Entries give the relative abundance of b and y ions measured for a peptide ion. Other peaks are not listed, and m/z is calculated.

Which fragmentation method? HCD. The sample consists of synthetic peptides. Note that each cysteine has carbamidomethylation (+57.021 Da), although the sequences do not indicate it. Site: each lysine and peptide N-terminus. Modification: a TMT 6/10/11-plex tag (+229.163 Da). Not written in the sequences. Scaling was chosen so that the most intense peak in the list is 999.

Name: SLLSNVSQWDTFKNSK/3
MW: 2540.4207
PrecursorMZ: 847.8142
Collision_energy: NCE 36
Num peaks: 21
317.20 428 b1
376.28 999 y1
430.29 428 b2
463.31 143 y2
541.34 143 y5++
543.37 571 b3
577.35 285 y3
591.87 856 y6++
630.40 285 b4
649.38 143 y7++
742.42 143 y8++
744.45 571 b5
843.51 285 b6
849.96 143 y10++
930.55 143 b7
934.61 143 y4
1000.04 285 y13++
1056.58 143 y14++
1058.60 143 b8
1182.72 143 y6
1359.71 143 b10

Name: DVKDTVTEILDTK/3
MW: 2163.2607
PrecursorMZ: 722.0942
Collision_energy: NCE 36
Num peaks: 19
345.20 20 b1
376.28 999 y1
444.27 20 b2
458.78 170 b4++
477.32 180 y2
509.30 80 b5++
558.84 70 b6++
592.35 110 y3
609.36 70 b7++
673.88 290 b8++
705.43 260 y4
730.42 150 b9++
786.97 50 b10++
818.52 60 y5
844.48 110 b11++
910.54 30 y12++
947.56 30 y6
1048.61 90 y7
1248.72 30 y9

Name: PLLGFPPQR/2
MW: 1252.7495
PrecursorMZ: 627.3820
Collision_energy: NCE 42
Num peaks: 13
175.12 746 y1
303.18 22 y2
327.22 44 b1
400.23 110 y3
440.31 604 b2
497.28 604 y4
553.39 296 b3
610.41 999 b4
644.35 88 y5
701.37 296 y6
757.48 615 b5
814.46 187 y7
927.54 99 y8